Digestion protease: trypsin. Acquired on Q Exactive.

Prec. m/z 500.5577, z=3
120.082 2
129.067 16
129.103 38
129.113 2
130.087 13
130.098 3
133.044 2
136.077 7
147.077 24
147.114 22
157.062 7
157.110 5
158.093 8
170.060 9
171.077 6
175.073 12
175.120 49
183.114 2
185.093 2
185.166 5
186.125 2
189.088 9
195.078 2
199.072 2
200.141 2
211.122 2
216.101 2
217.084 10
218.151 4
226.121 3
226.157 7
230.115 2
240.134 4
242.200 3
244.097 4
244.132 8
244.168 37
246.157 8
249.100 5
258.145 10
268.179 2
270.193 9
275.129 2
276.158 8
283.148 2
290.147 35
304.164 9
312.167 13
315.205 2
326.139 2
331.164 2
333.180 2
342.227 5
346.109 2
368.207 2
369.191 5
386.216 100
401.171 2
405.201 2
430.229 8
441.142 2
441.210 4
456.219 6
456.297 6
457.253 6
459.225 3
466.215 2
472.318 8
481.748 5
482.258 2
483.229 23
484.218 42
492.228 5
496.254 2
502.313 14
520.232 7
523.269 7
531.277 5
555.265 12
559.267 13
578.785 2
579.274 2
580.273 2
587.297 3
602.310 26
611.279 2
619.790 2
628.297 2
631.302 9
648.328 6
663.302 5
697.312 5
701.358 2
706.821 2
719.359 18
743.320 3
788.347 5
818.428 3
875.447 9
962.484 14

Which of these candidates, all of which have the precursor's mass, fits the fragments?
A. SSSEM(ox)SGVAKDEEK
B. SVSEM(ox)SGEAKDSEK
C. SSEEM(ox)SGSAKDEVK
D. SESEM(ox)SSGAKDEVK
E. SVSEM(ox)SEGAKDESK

A (SSSEM(ox)SGVAKDEEK).

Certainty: 0.99
Explained peaks:
mz,ion
129.10,y1-H2O
130.09,y1-NH3
147.08,a2
147.11,y1
157.06,b2-H2O
175.07,b2
226.12,internal SGV-H2O
244.10,b3-H2O
244.13,internal SGV
258.15,y2-H2O
276.16,y2
405.20,y3
481.75,y9^2
520.23,y4
523.27,y10-CH4SO^2
555.27,y10^2
611.28,y11-NH3^2
619.79,y11^2
631.30,y5-NH3
648.33,y5
663.30,y12^2
701.36,y6-H2O
706.82,y13^2
719.36,y6
788.35,b9-CH4SO
818.43,y7
875.45,y8
962.48,y9